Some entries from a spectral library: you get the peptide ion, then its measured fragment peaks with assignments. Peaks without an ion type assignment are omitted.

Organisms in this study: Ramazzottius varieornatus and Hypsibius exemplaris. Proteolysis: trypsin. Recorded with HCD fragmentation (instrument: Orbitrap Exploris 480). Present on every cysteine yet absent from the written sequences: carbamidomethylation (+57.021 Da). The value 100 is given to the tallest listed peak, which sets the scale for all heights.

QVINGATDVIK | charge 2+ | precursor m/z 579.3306
129.066 <3> internal-GA
129.102 <12> y1-H2O
130.086 <14> y1-NH3
147.113 <29> y1
172.072 <3> internal-NG
173.093 <2> internal-AT
200.139 <100> a2
210.124 <29> b2-H2O
211.107 <8> b2-NH3
217.082 <2> internal-TD
228.134 <51> b2
242.185 <2> y2-H2O
243.109 <3> internal-NGA
260.197 <18> y2
285.157 <4> internal-ING
316.151 <4> internal-TDV
323.208 <10> b3-H2O
324.192 <6> b3-NH3
341.217 <6> b3
344.158 <2> internal-NGAT
345.141 <2> internal-GATD
359.266 <11> y3
387.186 <2> internal-ATDV
437.253 <2> b4-H2O
438.236 <2> b4-NH3
456.761 <3> y9-H2O(2+)
457.254 <2> y9-NH3(2+)
474.292 <8> y4
494.273 <2> b5-H2O
495.256 <7> b5-NH3
570.325 <56> prec-H2O(2+)
575.341 <20> y5
646.373 <10> y6
703.399 <47> y7
781.386 <24> b8-H2O
800.414 <23> y8-NH3
817.441 <84> y8
880.454 <21> b9-H2O
912.523 <2> y9-H2O
913.504 <8> y9-NH3
930.526 <84> y9
993.532 <6> b10-H2O
1029.598 <5> y10
Confidence in the match: 99%

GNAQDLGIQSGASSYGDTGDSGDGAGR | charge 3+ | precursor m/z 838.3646
175.118 <5> y1
198.088 <8> internal-QS-H2O
200.103 <4> internal-AQ
216.097 <9> internal-QS
217.081 <3> internal-DT
221.092 <3> internal-YG
223.108 <9> internal-SY-CO
226.082 <3> b3-NH3
232.140 <12> y2
242.150 <3> internal-IQ
243.108 <15> b3
251.103 <3> internal-SY
274.102 <6> internal-GDT
286.139 <6> internal-DLG
299.171 <5> internal-GIQ
303.130 <4> internal-SGAS
303.174 <3> y3
315.128 <8> internal-AQD
344.157 <4> internal-QSGA
354.139 <10> b4-NH3
360.199 <41> y4
371.168 <4> b4
423.153 <4> internal-SYGD
446.693 <4> y10(2+)
468.185 <4> b5-H2O
469.169 <7> b5-NH3
475.226 <5> y5
486.194 <6> b5
523.711 <4> y12-H2O(2+)
524.204 <3> y12-NH3(2+)
532.249 <21> y6
582.251 <13> b6-NH3
599.276 <12> b6
605.246 <4> y13-H2O(2+)
614.244 <5> y13(2+)
619.280 <46> y7
639.272 <7> b7-NH3
656.302 <7> b7
701.269 <3> y15(2+)
734.308 <23> y8
751.371 <4> b8-H2O
752.356 <9> b8-NH3
769.382 <11> b8
773.316 <4> y9-H2O
791.328 <66> y9
863.852 <6> y19-H2O(2+)
864.351 <8> y19-NH3(2+)
880.425 <4> b9-NH3
892.376 <48> y10
897.438 <6> b9
984.463 <3> b10
989.390 <5> y11-H2O
1007.403 <25> y11
1046.409 <11> y12-H2O
1064.423 <100> y12
1095.514 <3> b12-NH3
1112.533 <3> b12
1209.472 <6> y13-H2O
1227.487 <30> y13
1268.588 <4> b14-H2O
1296.507 <4> y14-H2O
1314.513 <19> y14
1383.537 <4> y15-H2O
1401.551 <18> y15
1472.578 <3> y16
1529.612 <6> y17
1598.647 <4> y18-H2O
Confidence in the match: 99%